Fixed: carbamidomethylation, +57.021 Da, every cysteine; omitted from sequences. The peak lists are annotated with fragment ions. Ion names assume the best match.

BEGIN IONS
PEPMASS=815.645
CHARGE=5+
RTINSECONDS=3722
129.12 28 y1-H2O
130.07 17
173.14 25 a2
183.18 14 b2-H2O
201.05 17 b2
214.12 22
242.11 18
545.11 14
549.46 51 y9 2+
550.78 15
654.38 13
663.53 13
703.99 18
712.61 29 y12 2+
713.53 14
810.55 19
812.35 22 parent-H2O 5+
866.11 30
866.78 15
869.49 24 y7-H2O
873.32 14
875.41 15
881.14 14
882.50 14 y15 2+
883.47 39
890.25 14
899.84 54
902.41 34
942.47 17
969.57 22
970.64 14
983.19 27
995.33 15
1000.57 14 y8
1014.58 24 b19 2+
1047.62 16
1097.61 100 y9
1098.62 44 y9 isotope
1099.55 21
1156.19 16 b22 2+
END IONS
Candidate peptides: {"VTGWGNLKETWTANVGKGQPSVLQVVNLPIVERPVCK": "60%"}
Neutral mass: 4073.189 Da

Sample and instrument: organism=Homo sapiens. Sample conditions: material: cerebrospinal fluid; clinical group: preeclampsia. Proteins were cut into peptides with trypsin. Mass spectrometer: Orbitrap Fusion Lumos. Fragment tolerance: 0.5 m/z.